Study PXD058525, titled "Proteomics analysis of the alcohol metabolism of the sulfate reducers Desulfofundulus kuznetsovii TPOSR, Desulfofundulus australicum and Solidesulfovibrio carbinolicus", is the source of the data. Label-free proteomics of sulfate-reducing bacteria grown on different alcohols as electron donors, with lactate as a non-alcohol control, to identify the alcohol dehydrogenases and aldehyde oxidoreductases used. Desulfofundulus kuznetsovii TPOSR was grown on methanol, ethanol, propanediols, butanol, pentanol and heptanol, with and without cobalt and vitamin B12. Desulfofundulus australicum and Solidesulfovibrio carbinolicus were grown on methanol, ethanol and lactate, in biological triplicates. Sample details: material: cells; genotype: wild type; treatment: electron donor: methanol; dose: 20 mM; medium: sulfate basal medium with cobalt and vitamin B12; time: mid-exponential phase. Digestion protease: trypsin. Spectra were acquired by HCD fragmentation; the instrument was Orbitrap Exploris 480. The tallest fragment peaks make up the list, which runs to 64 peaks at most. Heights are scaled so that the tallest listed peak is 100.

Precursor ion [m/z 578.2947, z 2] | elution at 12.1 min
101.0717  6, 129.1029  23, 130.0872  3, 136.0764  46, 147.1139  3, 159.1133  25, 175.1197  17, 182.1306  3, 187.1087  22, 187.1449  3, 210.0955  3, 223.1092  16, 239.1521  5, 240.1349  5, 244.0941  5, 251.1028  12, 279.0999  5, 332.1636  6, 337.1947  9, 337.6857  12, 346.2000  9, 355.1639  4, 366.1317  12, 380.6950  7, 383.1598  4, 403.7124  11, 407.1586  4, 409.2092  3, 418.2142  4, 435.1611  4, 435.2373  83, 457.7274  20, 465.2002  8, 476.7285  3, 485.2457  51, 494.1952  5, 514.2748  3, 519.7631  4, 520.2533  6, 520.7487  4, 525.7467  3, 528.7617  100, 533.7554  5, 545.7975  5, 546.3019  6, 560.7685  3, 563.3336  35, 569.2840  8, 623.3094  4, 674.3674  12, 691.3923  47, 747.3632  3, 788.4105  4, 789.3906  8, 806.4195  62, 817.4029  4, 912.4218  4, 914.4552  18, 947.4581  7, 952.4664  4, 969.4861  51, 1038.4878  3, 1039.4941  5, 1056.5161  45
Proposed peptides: {"VSYDQKPYR": "99%"}
Formula: C52H78N14O16
Protein match: Tryptophan synthase beta chain (trpB, A0A4P6HJQ9)
Location: 161-169
Observed mass: 1154.575 Da
Order taken from the database: P7-Y8
Annotation: 175.1197 [y1], 435.2373 [y3], 563.3336 [y4], 691.3923 [y5], 346.2000 [y5++], 806.4195 [y6], 403.7124 [y6++], 969.4861 [y7], 485.2457 [y7++], 1056.5161 [y8], 528.7617 [y8++], 187.1087 [b2], 465.2002 [b4], 418.2142 [y3-NH3], 546.3019 [y4-NH3], 674.3674 [y5-NH3], 337.6857 [y5-NH3++], 788.4105 [y6-H2O], 789.3906 [y6-NH3], 952.4664 [y7-NH3], 476.7285 [y7-NH3++], 1039.4941 [y8-NH3], 520.2533 [y8-NH3++], 332.1636 [b3-H2O], 159.1133 [a2], 223.1092 [internal SY-CO], 244.0941 [internal DQ], 251.1028 [internal SY], 279.0999 [internal YD], 366.1317 [internal SYD], 407.1586 [internal YDQ], 101.0717 [imm Q], 136.0764 [imm Y]